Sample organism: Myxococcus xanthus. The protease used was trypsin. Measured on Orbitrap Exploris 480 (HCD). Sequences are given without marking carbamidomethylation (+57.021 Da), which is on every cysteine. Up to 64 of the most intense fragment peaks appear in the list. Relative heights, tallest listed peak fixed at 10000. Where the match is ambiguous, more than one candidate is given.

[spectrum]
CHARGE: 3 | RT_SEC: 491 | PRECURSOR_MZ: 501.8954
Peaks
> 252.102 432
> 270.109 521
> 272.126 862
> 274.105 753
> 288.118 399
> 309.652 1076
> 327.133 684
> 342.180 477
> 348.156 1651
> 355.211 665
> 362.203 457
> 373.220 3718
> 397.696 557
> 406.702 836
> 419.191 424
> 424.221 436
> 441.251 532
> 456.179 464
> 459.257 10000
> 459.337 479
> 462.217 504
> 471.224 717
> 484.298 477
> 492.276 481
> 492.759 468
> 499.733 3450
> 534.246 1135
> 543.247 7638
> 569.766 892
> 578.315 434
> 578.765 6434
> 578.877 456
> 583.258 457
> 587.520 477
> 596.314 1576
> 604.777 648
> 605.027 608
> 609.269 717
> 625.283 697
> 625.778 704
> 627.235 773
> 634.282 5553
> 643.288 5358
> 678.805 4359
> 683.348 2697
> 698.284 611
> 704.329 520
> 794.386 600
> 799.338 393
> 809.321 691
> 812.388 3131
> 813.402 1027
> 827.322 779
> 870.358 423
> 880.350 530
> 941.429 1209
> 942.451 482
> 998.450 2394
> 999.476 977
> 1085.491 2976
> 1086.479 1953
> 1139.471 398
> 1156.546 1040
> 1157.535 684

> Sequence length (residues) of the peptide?
It contains 14 residues.

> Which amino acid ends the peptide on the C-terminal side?
Lysine (K)

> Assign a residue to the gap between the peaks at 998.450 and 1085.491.
The peaks are 87.041 apart, matching serine (S) with residue mass 87.032.

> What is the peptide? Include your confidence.
FAEASGEESHPQSK
Chance of being right: 0.99

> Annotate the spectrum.
y4: 459.257
y10^2: 543.247
y11^2: 578.765
y12-H2O^2: 634.282
y12^2: 643.288
y13^2: 678.805
y9^2: 499.733
y7: 812.388
y10: 1085.491
y6: 683.348
y9: 998.450
b3: 348.156
y5: 596.314
y8: 941.429
y10-H2O^2: 534.246
y11-H2O^2: 569.766
int(AEA): 272.126
y7^2: 406.702
int(SGE): 274.105
y8^2: 471.224
y7-H2O: 794.386
y7-H2O^2: 397.696
y4-H2O: 441.251
int(EAS-H2O): 270.109
y8-H2O^2: 462.217
y6^2: 342.180
y3: 362.203
y5-H2O: 578.315
b4: 419.191
int(EAS): 288.118

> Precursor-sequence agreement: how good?
The error is +0.4 ppm relative to the theoretical m/z of 501.8952.